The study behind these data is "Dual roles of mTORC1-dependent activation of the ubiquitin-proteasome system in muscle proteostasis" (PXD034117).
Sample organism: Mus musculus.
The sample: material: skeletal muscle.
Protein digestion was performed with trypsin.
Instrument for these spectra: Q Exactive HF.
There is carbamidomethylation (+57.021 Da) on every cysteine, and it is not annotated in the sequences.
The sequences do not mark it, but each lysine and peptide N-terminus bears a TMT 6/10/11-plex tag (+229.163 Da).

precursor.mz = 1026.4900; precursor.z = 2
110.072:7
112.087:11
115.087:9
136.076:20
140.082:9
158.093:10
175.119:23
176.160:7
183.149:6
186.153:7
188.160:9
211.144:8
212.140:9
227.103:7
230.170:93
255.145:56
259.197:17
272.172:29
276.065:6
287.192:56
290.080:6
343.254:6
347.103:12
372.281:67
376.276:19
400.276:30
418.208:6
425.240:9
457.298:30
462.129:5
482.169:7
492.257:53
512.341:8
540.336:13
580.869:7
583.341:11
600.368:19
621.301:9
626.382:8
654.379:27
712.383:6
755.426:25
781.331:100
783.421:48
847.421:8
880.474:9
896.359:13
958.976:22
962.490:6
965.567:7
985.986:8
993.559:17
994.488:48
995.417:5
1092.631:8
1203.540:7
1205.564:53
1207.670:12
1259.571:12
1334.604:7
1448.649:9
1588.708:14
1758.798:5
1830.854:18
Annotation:
  175.119 y1 +R
  272.172 y2 +P
  492.257 y4 +GY
  621.301 y5 +E
  781.331 y6 +C
  896.359 y7 +D
  1205.564 y10 +PLV
  1334.604 y11 +E
  1448.649 y12 +N
  287.192 b1 +G
  400.276 b2 +I
  457.298 b3 +G
  847.421 b6 +M(ox)NE
  158.093 y1-17
  255.145 y2-17
  418.208 y3-17
  1588.708 y14-64
  540.336 b4-64
  654.379 b5-64
  783.421 b6-64
  880.474 b7-64
  993.559 b8-64
  1092.631 b9-64
  259.197 a1
  372.281 a2
  994.488 precursor-64^2
  183.149 int PL-28
  211.144 int PL
  227.103 int EP
  276.065 int DC
  290.080 int CE
  347.103 int CEG
  425.240 int PLVD
  462.129 int DCEG
  112.087 Imm-R-17
  136.076 Imm-Y
  230.170 intact tag
Peptide call: GIGM(ox)NEPLVDCEGYPR (confidence 99%)
Mods: oxidation on M4
Molecular formula: C84[13C]4H139N22[15N]O29S2
Precursor error: -0.0 ppm
Share of listed intensity explained: 77%
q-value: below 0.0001
Species: Mus musculus
Order not fixed by the main ion series: P7-V9, G13-Y14